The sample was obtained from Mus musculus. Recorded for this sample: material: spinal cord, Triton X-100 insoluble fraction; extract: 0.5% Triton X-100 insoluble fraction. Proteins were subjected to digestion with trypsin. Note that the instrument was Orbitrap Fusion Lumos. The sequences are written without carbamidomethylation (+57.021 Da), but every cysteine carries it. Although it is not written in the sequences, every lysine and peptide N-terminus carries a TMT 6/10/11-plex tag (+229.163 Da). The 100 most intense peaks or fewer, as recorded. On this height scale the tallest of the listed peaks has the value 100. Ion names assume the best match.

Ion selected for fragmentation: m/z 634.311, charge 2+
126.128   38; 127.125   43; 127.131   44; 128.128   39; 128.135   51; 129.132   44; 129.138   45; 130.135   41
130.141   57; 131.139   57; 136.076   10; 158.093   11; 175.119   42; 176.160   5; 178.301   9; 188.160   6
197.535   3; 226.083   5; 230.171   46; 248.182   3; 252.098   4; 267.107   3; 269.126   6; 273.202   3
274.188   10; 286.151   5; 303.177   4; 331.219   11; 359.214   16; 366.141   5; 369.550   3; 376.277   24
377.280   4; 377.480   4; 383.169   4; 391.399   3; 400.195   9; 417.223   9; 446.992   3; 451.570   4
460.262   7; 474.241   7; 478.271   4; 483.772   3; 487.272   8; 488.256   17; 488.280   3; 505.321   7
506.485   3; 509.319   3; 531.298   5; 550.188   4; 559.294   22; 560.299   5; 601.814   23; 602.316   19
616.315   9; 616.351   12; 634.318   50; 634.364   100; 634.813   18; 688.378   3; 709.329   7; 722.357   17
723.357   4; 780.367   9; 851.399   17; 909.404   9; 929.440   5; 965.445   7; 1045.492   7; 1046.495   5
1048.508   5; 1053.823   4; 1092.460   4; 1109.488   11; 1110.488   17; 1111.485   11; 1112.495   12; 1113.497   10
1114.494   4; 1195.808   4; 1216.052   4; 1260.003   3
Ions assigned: 175.119 -> y1 +R, 303.177 -> y2 +Q, 417.223 -> y3 +N, 709.329 -> y5 +YE, 780.367 -> y6 +A, 909.404 -> y7 +E, 359.214 -> b1 +E, 488.256 -> b2 +E, 559.294 -> b3 +A, 722.357 -> b4 +Y, 851.399 -> b5 +E, 965.445 -> b6 +N, 158.093 -> y1-NH3, 286.151 -> y2-NH3, 400.195 -> y3-NH3, 331.219 -> a1, 460.262 -> a2, 531.298 -> a3, 136.076 -> imm(Y), 230.171 -> cleaved tag, 126.128 -> reporter, 127.125 -> reporter, 127.131 -> reporter, 128.128 -> reporter, 128.135 -> reporter, 129.132 -> reporter, 129.138 -> reporter, 130.135 -> reporter, 130.141 -> reporter, 131.139 -> reporter, 560.299 -> b3 13C, 723.357 -> b4 13C
Top candidate: EEAYENQR - 99%
Formula: C50[13C]4H83N14[15N]O20
Intensity explained: 60%
Order not fixed by the main ion series: none